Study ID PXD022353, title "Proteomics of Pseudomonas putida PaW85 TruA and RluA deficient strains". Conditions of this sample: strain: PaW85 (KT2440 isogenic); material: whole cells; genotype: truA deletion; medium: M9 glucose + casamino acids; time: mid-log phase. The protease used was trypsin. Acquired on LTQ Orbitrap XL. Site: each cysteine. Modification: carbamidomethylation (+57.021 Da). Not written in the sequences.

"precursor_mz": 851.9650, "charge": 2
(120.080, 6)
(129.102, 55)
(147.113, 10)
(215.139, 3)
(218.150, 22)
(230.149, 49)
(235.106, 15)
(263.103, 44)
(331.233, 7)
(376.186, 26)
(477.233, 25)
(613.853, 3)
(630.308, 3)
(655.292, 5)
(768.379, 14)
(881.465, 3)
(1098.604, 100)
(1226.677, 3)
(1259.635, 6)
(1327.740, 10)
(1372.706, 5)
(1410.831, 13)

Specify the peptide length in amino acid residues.
It contains 15 residues.

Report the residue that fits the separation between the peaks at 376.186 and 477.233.
Observed difference: 101.047. Matching residue: threonine (T). Residue mass: 101.048.

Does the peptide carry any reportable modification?
None to report.

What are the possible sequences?
DFLTKPVEEEALIAK
Est. probability: 0.99

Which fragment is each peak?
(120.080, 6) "Imm-F"
(129.102, 55) "y1-H2O"
(147.113, 10) "y1"
(215.139, 3) "internal LT"
(218.150, 22) "y2"
(230.149, 49) "internal TK"
(235.106, 15) "a2"
(263.103, 44) "b2"
(331.233, 7) "y3"
(376.186, 26) "b3"
(477.233, 25) "b4"
(613.853, 3) "y11^2+"
(630.308, 3) "b11^2+"
(655.292, 5) "internal PVEEEA"
(768.379, 14) "?"
(881.465, 3) "?"
(1098.604, 100) "y10"
(1226.677, 3) "?"
(1259.635, 6) "?"
(1327.740, 10) "y12"
(1372.706, 5) "b12"
(1410.831, 13) "?"

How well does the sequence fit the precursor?
The mass error is -2.0 ppm, as the calculated m/z is 851.9667.

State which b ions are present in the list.
b2, b3, b4, b11 and b12.

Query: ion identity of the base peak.
The ion at m/z 1098.604 is y10, corresponding to the last 10 residues (PVEEEALIAK), charge 1+.

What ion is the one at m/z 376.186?
That peak, m/z 376.186, is b3: the first 3 residues (DFL), charge 1+.